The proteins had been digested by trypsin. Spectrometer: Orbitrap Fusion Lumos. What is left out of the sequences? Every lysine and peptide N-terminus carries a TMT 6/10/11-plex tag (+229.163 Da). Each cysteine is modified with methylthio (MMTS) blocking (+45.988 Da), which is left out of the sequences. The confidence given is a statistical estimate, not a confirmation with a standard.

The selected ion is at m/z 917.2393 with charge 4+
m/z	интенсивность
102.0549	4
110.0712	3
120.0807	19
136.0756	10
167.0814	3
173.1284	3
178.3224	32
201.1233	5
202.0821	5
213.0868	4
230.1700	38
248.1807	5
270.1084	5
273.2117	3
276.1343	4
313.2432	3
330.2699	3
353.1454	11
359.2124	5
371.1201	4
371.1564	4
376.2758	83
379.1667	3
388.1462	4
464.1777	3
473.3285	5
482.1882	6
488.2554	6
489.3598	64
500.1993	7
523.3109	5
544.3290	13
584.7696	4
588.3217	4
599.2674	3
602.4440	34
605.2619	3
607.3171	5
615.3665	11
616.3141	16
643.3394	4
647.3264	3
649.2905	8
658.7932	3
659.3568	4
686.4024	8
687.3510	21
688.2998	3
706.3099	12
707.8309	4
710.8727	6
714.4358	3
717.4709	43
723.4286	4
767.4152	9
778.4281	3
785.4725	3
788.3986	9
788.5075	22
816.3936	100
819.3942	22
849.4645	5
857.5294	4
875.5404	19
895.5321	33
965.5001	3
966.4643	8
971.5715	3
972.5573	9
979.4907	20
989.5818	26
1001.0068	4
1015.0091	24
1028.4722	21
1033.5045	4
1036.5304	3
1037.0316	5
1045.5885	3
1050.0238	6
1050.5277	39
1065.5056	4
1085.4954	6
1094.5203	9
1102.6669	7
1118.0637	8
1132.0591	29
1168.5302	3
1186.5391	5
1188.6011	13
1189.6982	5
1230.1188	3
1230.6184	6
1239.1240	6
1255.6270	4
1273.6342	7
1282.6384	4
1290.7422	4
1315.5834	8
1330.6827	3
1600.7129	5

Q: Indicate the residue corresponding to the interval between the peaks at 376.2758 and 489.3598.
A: The two peaks differ by 113.0840; this matches leucine or isoleucine (L/I), residue mass 113.0841.

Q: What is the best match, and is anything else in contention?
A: EEQAEPDGTEVADKAAYLTSLNSADLLK
ID confidence: secure
Competing matches: nothing close

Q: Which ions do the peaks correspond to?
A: 376.2758 y1; 489.3598 y2; 602.4440 y3; 717.4709 y4; 788.5075 y5; 875.5404 y6; 989.5818 y7; 1102.6669 y8; 1189.6982 y9; 1290.7422 y10; 359.2124 b1; 488.2554 b2; 616.3141 b3; 687.3510 b4; 816.3936 b5; 1028.4722 b7; 1085.4954 b8; 1186.5391 b9; 1315.5834 b10; 1600.7129 b13; 979.4907 b14^2; 1015.0091 b15^2; 1050.5277 b16^2; 1132.0591 b17^2; 1188.6011 b18^2; 1239.1240 b19^2; 1282.6384 b20^2; 857.5294 y6-H2O; 971.5715 y7-H2O; 972.5573 y7-NH3; 1168.5302 b9-H2O; 1230.1188 b19-H2O^2; 1230.6184 b19-NH3^2; 1273.6342 b20-H2O^2; 588.3217 a3; 659.3568 a4; 788.3986 a5; 173.1284 int. SL-CO; 201.1233 int. SL; 202.0821 int. NS; 213.0868 int. PD; 270.1084 int. PDG; 371.1564 int. PDGT; 388.1462 int. NSAD; 500.1993 int. PDGTE; 544.3290 int. ADK; 599.2674 int. PDGTEV; 615.3665 int. ADKA; 102.0549 immonium E; 136.0756 immonium Y; 230.1700 whole tag

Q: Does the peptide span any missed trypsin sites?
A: Yes; the enzyme missed 1, after K14.

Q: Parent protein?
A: Myosin-4 (Myh4, Q5SX39), residues 373 to 400.